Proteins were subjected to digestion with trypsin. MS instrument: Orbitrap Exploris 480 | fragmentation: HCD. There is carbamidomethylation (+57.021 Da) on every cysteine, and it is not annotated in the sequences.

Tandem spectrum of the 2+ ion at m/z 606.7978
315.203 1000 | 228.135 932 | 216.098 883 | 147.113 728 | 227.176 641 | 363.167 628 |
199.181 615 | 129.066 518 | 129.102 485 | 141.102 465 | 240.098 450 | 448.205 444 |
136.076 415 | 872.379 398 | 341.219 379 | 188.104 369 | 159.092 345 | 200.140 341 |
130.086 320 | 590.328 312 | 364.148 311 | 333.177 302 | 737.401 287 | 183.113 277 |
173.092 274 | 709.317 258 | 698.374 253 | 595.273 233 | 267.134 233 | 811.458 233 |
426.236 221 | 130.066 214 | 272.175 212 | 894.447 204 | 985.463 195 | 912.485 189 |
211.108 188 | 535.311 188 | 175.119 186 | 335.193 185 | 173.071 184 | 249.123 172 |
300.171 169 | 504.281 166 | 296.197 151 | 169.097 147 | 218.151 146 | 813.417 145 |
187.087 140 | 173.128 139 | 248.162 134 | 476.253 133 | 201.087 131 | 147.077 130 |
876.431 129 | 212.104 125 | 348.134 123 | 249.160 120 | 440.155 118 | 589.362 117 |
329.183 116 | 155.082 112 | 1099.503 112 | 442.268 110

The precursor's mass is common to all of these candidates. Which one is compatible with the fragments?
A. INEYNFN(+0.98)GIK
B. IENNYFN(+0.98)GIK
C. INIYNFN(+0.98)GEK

The answer is C, INIYNFN(+0.98)GEK. Series b and y, matched ions: 4 for A, 2 for B and 11 for C.

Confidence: 99%
Explained peaks:
b2 228.135
y1 147.113
y1-H2O 129.102
y4 448.205
imm(Y) 136.076
y7 872.379
b3 341.219
a2 200.140
y1-NH3 130.086
y3 333.177
y6 709.317
y5 595.273
y8 985.463
b2-NH3 211.108
b4 504.281
y9 1099.503